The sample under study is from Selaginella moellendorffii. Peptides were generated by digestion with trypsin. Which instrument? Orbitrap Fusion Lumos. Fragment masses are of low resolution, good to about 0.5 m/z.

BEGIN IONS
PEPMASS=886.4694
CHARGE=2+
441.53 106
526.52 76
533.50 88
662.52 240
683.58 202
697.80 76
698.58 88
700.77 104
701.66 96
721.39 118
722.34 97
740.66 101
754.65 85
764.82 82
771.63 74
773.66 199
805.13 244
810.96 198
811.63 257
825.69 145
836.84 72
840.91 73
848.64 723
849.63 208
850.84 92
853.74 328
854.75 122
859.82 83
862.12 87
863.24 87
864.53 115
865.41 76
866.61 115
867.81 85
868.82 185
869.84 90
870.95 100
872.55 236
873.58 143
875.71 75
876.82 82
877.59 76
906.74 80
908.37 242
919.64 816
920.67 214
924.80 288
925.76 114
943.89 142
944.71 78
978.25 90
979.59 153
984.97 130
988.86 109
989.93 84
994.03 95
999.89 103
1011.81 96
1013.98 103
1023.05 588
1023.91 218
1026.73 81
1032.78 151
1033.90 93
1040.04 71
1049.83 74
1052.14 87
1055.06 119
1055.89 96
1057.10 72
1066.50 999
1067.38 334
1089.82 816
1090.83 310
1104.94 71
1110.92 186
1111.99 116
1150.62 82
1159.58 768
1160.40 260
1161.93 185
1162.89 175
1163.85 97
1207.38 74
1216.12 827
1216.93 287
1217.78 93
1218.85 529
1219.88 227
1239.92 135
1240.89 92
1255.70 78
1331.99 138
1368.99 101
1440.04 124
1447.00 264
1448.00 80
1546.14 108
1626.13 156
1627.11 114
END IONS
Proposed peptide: ILVDIEGLAWEEAWK - secure
Modified residues: none
Calculated monoisotopic mass: 1770.9192 Da
Error: +2.8 ppm
Matched intensity: 41%
Bonds covered: 13 of 14
Species: Selaginella moellendorffii
Matched peaks: 533.50 -> y4, 662.52 -> y5, 848.64 -> y6, 919.64 -> y7, 1032.78 -> y8, 1089.82 -> y9, 1218.85 -> y10, 1331.99 -> y11, 1447.00 -> y12, 773.66 -> y13 2+, 441.53 -> b4, 683.58 -> b6, 740.66 -> b7, 853.74 -> b8, 924.80 -> b9, 1110.92 -> b10, 1239.92 -> b11, 1368.99 -> b12, 1440.04 -> b13, 1626.13 -> b14, 906.74 -> b9-H2O, 526.52 -> a5, 849.63 -> y6 iso1, 854.75 -> b8 iso1, 920.67 -> y7 iso1, 925.76 -> b9 iso1, 1033.90 -> y8 iso1, 1090.83 -> y9 iso1, 1111.99 -> b10 iso1, 1219.88 -> y10 iso1, 1240.89 -> b11 iso1, 1448.00 -> y12 iso1, 1627.11 -> b14 iso1